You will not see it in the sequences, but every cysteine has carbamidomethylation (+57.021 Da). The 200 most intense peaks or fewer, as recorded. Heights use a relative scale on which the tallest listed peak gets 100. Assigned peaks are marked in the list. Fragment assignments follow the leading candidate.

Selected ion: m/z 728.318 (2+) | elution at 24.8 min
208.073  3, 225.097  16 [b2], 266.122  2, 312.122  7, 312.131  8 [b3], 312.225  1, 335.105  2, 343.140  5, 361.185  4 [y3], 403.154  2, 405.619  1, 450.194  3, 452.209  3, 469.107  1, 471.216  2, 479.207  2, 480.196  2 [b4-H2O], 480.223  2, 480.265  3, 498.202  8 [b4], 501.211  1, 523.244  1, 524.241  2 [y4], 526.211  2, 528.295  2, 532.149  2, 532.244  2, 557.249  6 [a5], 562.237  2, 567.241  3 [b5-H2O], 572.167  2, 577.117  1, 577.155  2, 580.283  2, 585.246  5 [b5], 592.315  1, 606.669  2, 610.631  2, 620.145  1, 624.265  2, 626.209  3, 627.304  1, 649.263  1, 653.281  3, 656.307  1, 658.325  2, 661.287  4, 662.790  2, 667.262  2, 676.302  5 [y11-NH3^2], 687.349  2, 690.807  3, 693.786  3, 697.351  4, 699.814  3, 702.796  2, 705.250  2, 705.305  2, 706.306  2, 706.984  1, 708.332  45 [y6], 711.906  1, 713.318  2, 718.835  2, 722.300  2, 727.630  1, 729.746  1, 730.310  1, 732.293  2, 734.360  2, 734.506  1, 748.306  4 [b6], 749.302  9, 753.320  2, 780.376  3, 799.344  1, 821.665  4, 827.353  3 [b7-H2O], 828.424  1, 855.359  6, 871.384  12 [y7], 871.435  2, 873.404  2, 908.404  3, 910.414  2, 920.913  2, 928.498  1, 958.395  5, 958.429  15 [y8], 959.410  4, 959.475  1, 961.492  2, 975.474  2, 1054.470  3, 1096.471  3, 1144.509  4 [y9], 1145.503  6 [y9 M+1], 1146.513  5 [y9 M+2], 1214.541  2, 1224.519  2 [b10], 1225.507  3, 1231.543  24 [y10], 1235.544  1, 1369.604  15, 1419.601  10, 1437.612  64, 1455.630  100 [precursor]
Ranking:
* SHSWSYPSYEGR, confident, 99%
Modifications: none; Matched intensity: 50%; Species: Caulobacter vibrioides; Neutral mass: 1454.621 Da; Order not shown by the fragments: S1-H2, P7-S8, G11-R12

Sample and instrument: Sample species: Caulobacter vibrioides NA1000. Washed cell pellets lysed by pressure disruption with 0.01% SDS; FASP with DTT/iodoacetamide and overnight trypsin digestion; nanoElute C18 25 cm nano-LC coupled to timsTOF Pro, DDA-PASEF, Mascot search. Experimental condition: strain: NA1000; material: whole cells. The proteins were cleaved with trypsin. The mass spectrometer was timsTOF Pro.